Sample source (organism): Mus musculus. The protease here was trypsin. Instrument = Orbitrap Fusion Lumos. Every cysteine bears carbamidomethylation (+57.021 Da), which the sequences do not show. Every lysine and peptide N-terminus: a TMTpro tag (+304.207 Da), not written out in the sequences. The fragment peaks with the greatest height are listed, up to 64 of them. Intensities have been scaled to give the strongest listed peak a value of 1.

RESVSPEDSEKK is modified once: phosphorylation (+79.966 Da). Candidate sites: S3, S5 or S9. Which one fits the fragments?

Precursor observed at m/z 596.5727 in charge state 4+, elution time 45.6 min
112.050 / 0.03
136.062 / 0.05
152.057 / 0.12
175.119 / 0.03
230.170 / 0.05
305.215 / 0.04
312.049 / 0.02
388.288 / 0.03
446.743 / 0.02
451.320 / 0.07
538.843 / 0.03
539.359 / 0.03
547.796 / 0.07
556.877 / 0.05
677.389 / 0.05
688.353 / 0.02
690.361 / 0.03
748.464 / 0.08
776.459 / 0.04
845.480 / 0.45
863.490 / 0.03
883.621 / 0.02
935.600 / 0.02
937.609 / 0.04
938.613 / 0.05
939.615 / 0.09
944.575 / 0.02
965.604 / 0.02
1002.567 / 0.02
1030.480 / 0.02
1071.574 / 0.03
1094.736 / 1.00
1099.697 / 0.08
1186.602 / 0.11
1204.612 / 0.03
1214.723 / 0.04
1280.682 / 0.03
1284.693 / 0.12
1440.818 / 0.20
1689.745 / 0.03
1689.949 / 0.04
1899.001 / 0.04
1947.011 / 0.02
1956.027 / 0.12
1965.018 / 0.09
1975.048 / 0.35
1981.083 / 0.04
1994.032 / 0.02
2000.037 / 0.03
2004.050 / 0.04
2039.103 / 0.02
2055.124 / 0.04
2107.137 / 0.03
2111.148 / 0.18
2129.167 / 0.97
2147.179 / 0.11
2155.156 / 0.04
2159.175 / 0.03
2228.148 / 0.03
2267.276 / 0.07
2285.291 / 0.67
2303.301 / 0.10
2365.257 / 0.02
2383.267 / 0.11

The signal assigned to b3 at 677.389 and b4 at 776.459 is compatible with S5 and not with S3. Agreement with y4 at 1099.697, y5 at 1214.723 and y7 at 1440.818 is found for S5 but not for S9. The modification resides on S5; written in full, RESVS[Phospho]PEDSEKK.

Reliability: almost certain, 99%
Peak labels:
| m/z | ion |
|---|---|
| 451.32 | y1 |
| 883.62 | y2 |
| 1099.70 | y4 |
| 1214.72 | y5 |
| 1440.82 | y7 |
| 677.39 | b3 |
| 776.46 | b4 |
| 845.48 | b5-H3PO4 |
| 1071.57 | b7-H3PO4 |
| 1186.60 | b8-H3PO4 |
| 748.46 | a4 |
| 2383.27 | precursor |
| 305.22 | intact tag |